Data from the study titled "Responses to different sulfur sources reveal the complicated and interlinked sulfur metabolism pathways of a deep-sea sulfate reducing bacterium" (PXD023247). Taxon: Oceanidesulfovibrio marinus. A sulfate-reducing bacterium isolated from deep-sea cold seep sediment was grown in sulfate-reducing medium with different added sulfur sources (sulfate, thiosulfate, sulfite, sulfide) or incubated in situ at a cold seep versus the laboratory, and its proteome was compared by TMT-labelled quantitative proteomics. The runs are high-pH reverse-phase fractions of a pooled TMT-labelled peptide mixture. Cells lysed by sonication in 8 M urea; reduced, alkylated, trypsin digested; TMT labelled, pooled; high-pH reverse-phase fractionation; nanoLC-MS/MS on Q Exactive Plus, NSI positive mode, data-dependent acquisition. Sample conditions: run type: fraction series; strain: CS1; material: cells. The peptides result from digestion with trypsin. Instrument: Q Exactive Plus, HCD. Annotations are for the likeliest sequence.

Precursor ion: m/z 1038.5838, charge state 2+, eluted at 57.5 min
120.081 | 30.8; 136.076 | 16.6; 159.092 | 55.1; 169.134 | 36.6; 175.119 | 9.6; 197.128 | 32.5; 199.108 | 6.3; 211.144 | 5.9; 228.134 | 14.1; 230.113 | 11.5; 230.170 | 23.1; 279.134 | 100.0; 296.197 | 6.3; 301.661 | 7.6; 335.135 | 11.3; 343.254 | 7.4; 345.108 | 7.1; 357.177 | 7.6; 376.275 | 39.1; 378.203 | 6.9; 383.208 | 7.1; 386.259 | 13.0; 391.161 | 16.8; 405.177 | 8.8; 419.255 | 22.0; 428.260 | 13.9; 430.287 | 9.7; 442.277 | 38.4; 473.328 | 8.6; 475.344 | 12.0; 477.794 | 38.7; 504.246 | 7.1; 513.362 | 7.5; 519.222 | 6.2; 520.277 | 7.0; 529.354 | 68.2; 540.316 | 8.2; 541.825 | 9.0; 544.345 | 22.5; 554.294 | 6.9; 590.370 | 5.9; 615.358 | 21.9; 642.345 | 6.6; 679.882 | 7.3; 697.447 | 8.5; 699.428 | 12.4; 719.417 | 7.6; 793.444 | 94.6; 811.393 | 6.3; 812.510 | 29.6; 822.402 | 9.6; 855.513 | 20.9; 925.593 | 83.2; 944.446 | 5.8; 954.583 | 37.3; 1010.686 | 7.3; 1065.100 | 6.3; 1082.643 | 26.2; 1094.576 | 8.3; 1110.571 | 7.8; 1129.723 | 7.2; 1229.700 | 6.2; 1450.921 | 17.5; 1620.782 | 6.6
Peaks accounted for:
279.13 → y2 +PY
378.20 → y3 +V
430.29 → b2 +[+229.1629]-SL
529.35 → b3 +V
697.45 → b5 +PA
855.51 → b7 +SA
954.58 → b8 +V
1082.64 → b9 +Q
1229.70 → b10 +F
230.11 → int(ASA)
357.18 → int(ENL)
391.16 → int(FEN)
405.18 → int(QFE)
504.25 → int(VQFE)
519.22 → int(QFEN)
554.29 → int(PASAVQ)
120.08 → imm(F)
136.08 → imm(Y)
230.17 → whole tag
Putative IDs:
#1 [+229.1629]-SLVPASAVQFENLLVPY - 0.98
PTMs: a TMT 6/10/11-plex tag on the N-terminus
Molecular formula: C95[13C]4H155N20[15N]O27
Monoisotopic mass: 2075.1506 Da
Source protein: Maltokinase (treS, A0A6P1ZFK0)
Position in protein: 1069-1085
Species: Oceanidesulfovibrio marinus
Stretches of unproven order: S1-L2, P4-A5, S6-A7, E11-L14, P16-Y17